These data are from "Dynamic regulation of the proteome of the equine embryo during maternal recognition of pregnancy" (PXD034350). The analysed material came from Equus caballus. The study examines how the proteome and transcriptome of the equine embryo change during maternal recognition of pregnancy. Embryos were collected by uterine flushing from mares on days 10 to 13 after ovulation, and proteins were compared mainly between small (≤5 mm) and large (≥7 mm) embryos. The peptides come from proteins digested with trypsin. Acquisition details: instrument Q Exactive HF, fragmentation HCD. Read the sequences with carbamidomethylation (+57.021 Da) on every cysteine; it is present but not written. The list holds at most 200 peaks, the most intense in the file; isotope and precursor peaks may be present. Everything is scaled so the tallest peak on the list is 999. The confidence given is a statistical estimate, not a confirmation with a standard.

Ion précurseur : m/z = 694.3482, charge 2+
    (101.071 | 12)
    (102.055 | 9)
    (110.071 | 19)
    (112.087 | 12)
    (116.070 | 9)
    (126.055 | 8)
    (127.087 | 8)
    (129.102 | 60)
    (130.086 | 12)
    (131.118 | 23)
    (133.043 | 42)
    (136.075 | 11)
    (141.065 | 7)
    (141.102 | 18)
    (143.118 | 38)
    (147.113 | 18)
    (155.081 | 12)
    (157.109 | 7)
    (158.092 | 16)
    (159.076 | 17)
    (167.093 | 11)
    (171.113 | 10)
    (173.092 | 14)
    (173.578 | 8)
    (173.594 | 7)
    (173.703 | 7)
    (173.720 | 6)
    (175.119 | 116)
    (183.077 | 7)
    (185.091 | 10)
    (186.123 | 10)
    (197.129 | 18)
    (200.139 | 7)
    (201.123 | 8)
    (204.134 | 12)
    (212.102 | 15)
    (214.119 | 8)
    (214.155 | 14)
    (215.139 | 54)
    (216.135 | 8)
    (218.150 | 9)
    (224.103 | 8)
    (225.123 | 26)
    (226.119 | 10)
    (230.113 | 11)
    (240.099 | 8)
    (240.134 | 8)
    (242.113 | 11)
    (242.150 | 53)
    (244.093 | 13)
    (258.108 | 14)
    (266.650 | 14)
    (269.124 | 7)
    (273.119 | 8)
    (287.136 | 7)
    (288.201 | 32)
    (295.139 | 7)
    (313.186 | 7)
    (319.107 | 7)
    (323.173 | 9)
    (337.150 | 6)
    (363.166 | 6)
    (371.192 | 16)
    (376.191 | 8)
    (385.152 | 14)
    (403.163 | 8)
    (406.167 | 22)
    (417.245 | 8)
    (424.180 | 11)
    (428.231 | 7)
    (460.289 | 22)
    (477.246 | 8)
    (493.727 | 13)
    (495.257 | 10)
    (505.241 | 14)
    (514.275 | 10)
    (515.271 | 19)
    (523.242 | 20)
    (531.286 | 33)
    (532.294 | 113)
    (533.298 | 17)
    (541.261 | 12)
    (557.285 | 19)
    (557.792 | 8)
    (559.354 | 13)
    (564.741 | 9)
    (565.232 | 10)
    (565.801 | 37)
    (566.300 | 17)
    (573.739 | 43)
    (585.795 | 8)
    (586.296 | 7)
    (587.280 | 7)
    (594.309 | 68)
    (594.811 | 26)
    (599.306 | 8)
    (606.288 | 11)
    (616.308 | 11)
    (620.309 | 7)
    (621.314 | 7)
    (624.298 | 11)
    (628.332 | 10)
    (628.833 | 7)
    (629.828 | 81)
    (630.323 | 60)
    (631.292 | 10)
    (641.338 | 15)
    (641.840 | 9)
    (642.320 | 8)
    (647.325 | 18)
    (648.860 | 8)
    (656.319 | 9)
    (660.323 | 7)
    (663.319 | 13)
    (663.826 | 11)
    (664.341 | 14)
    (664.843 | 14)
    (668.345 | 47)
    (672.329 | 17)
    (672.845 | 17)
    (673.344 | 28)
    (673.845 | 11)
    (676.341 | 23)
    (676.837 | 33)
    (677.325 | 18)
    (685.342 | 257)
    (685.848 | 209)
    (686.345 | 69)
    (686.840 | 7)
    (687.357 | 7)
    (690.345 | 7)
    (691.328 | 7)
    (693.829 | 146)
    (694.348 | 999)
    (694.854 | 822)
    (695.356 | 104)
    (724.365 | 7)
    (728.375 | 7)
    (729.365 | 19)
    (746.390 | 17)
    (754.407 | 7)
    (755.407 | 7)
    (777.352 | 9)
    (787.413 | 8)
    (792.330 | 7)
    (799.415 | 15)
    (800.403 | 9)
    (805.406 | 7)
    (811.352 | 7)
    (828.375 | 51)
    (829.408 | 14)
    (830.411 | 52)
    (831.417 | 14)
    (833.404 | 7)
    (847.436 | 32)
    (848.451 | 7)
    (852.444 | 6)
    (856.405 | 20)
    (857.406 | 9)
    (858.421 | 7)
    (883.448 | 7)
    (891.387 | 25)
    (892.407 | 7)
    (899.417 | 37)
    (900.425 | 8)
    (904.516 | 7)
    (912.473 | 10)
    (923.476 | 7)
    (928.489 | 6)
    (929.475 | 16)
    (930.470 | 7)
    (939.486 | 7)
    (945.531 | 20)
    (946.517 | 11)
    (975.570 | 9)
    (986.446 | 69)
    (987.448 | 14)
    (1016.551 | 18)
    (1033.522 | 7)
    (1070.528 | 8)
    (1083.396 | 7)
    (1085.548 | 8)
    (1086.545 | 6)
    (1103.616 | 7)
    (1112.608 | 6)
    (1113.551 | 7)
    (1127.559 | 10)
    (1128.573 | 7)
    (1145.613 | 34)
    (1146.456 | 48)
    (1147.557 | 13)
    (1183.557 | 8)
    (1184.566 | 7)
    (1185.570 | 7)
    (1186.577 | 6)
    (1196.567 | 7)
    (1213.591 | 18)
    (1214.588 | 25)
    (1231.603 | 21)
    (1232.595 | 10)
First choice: EAGPSVTVDSGGRR
Estimated probability: 99%
Modifications: none
Formula: C55H94N20O22
Matched intensity: 61%
Bond coverage: 8 of 13
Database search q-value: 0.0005
Source protein: Plakophilin-2 (PKP2, A0A3Q2GT10)
Protein positions: 263-276
Organism: Equus caballus
Residues whose order the peaks leave open: P4-V6, S10-R13
What each peak is: 102.055 -> a1 | 112.087 -> immonium R-NH3 | 127.087 -> int. GP-CO | 155.081 -> int. GP | 157.109 -> y1-H2O | 158.092 -> y1-NH3 | 173.092 -> a2 | 175.119 -> y1 | 183.077 -> b2-H2O | 185.091 -> int. PS | 201.123 -> int. VT | 224.103 -> int. GPS-H2O | 226.119 -> int. AGP | 230.113 -> a3 | 240.099 -> b3-H2O | 242.113 -> int. GPS | 258.108 -> b3 | 337.150 -> b4-H2O | 424.180 -> b5-H2O | 515.271 -> y5-NH3 | 532.294 -> y5 | 533.298 -> y5 13C | 541.261 -> b6 | 557.285 -> y11-NH3^2 | 557.792 -> y11-NH3^2 13C | 565.801 -> y11^2 | 566.300 -> y11^2 13C | 585.795 -> y12-NH3^2 | 586.296 -> y12-NH3^2 13C | 594.309 -> y12^2 | 594.811 -> y12^2 13C | 599.306 -> int. PSVTVD | 621.314 -> y13-NH3^2 | 624.298 -> b7-H2O | 629.828 -> y13^2 | 647.325 -> y6 | 685.342 -> precursor-H2O^2 | 685.848 -> precursor-H2O^2 13C | 686.345 -> precursor-H2O^2 13C2 | 686.840 -> precursor-H2O^2 13C3 | 694.348 -> precursor^2 | 694.854 -> precursor^2 13C | 695.356 -> precursor^2 13C2 | 728.375 -> y7-H2O | 729.365 -> y7-NH3 | 746.390 -> y7 | 830.411 -> y8-NH3 | 831.417 -> y8-NH3 13C | 847.436 -> y8 | 856.405 -> b9 | 857.406 -> b9 13C | 928.489 -> y9-H2O | 929.475 -> y9-NH3 | 1213.591 -> b13 | 1214.588 -> b13 13C
Further peaks fit a co-eluting peptide: ELCSACHNELR (2+), giving 288.201 -> y2 | 403.163 -> b3 | 417.245 -> y3 | 531.286 -> y4 | 668.345 -> y5 | 828.375 -> y6 | 899.417 -> y7 | 986.446 -> y8